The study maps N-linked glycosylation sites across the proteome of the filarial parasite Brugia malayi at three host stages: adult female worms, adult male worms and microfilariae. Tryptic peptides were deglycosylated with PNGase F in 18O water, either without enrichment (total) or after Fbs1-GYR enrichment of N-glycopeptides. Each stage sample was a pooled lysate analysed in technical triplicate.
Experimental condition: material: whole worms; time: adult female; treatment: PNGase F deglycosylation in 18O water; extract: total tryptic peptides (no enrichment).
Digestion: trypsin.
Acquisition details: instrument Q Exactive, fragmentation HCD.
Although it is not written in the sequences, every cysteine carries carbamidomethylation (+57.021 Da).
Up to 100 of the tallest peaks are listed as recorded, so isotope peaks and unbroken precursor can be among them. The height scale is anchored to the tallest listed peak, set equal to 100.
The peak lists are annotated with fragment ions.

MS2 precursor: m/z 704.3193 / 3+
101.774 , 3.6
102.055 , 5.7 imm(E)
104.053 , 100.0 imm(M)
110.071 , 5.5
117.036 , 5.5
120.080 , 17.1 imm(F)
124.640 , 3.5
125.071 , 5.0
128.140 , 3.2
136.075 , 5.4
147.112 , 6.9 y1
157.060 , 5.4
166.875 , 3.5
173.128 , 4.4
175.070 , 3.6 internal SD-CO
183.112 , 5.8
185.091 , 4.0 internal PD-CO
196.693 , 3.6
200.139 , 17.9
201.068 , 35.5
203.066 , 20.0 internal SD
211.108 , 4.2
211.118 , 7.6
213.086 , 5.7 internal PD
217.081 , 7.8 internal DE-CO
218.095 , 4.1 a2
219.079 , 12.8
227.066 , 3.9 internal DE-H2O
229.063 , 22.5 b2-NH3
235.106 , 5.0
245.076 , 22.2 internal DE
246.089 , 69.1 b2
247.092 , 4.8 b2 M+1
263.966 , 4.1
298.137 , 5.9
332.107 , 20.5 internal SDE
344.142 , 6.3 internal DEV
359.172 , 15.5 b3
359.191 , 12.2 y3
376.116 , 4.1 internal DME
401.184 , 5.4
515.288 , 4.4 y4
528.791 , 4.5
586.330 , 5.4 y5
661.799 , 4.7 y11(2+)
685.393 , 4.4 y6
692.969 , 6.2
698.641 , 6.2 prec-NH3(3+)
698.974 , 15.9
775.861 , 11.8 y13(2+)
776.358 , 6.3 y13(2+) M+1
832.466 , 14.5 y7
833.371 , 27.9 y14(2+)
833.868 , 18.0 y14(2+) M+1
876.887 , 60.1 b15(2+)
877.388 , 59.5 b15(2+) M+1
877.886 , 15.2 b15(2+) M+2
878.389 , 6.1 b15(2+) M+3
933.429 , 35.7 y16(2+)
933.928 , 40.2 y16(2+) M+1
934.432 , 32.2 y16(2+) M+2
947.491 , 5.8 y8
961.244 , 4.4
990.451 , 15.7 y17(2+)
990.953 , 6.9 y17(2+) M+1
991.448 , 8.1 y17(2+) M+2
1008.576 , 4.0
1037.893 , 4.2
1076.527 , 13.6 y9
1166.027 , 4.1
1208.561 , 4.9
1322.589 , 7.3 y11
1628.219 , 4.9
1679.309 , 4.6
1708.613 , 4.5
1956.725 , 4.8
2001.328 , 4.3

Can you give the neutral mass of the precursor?
2109.936 Da, i.e. (m/z − 1.00728) × 3.

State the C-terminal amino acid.
K = lysine.

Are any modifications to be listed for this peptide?
No, nothing to report.

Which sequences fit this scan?
MNLSDEVDMEDFVARPDK 99%

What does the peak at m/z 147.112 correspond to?
That peak, m/z 147.112, is y1: the last residue (K), charge 1+.

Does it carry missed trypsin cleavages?
No missed sites.

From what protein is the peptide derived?
26S proteasome subunit P45 family protein (Bma-rpt-3, A0A1P6BIG0), residues 342 to 359.